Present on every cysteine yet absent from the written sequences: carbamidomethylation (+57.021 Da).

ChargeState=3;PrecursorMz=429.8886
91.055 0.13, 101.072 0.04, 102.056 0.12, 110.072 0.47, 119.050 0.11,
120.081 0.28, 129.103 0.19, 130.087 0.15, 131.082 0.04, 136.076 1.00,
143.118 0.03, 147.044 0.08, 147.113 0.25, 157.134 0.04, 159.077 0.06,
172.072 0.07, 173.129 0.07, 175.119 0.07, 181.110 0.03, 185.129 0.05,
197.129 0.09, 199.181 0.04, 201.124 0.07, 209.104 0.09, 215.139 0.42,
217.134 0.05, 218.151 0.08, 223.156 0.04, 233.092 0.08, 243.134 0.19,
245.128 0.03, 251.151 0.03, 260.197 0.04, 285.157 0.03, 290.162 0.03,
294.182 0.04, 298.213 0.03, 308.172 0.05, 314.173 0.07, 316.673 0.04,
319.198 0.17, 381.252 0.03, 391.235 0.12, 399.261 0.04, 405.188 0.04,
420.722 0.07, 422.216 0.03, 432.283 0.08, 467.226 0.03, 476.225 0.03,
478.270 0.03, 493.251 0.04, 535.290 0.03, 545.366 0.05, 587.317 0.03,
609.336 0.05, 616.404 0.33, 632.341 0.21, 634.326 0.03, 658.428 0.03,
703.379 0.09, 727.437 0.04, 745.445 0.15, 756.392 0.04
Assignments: y1 +K 147.113; y2 +F 294.182; y3 +P 391.235; y4 +S 478.270; y5 +G 535.290; y6 +P 632.341; y6++ 316.673; y7 +A 703.379; y8++ +H 420.722; y1-H2O 129.103; y1-NH3 130.087; internal-NG 172.072; internal-HA-CO 181.110; internal-HA 209.104; internal-PF-CO 217.134; internal-IH-CO 223.156; internal-PF 245.128; internal-IH 251.151; internal-NGI 285.157; internal-GIH 308.172; internal-NGIH 422.216; imm H 110.072; imm F 120.081; imm Y 136.076
Best match: YNGIHAPGSPFK 99%
Calculated mass: 1286.6408 Da
Precursor error: +2.5 ppm
Intensity explained: 52%
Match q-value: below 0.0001
Order not fixed by the main ion series: Y1-I4
Likely also present: LEALLTAK [z=2] - y2 218.151; b2 243.134; b3 314.173; y3 319.198; y4 432.283; y5 545.366; y6 616.404; y7 745.445

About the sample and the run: The digestion used trypsin. Acquired with HCD fragmentation.